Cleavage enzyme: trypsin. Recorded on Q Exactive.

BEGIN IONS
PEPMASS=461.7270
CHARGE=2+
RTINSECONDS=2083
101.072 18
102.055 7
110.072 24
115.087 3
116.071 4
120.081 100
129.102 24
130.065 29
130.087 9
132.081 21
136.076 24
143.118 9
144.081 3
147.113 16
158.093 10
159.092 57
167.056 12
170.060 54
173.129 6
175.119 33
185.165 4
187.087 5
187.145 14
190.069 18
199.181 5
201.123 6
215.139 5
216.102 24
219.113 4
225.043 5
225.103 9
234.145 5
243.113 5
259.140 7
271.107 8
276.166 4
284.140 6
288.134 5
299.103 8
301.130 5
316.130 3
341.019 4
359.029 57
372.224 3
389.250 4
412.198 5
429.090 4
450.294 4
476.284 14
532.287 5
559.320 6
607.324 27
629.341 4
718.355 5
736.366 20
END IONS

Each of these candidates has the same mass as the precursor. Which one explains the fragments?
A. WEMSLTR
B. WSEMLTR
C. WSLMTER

Candidate A, WEMSLTR.

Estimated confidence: 99%
Ion assignments:
ion	m/z
E immonium	102.06
y1-17	158.09
W immonium	159.09
y1	175.12
y2-17	259.14
y2	276.17
a2	288.13
b2	316.13
y3-17	372.22
y3	389.25
y4	476.28
y5	607.32
y6-18	718.36
y6	736.37